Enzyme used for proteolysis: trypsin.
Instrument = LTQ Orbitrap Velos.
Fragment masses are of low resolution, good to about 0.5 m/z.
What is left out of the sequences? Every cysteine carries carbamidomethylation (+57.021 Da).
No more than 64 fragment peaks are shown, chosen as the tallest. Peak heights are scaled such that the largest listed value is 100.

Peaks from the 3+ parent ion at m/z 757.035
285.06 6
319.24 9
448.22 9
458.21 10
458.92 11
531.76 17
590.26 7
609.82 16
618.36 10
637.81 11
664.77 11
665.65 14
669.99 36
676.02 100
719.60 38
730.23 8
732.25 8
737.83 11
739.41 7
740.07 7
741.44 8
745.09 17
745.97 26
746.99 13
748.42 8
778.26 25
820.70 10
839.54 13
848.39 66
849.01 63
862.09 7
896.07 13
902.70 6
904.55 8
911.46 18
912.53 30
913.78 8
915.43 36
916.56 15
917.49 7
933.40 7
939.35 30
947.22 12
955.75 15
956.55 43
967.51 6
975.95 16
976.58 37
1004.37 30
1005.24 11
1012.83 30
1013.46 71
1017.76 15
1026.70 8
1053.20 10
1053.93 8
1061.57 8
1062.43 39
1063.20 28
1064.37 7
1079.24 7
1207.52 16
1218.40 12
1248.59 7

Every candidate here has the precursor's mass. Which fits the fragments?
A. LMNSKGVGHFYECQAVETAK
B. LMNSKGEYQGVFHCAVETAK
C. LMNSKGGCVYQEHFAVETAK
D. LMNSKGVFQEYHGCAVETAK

The answer is B.

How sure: 99%
Fragment assignments: 319.24 -> y3; 448.22 -> y4; 618.36 -> y6; 778.26 -> y7; 915.43 -> y8; 458.21 -> y8(2+); 1062.43 -> y9; 531.76 -> y9(2+); 1218.40 -> y11; 609.82 -> y11(2+); 848.39 -> y15(2+); 912.53 -> y16(2+); 955.75 -> y17(2+); 637.81 -> y17(3+); 1013.46 -> y18(2+); 676.02 -> y18(3+); 719.60 -> y19(3+); 1207.52 -> b11; 862.09 -> b15(2+); 911.46 -> b16(2+); 975.95 -> b17(2+); 1026.70 -> b18(2+); 664.77 -> y12-18(2+); 839.54 -> y15-18(2+); 1053.20 -> b19-18(2+); 732.25 -> a7; 916.56 -> y8 isotope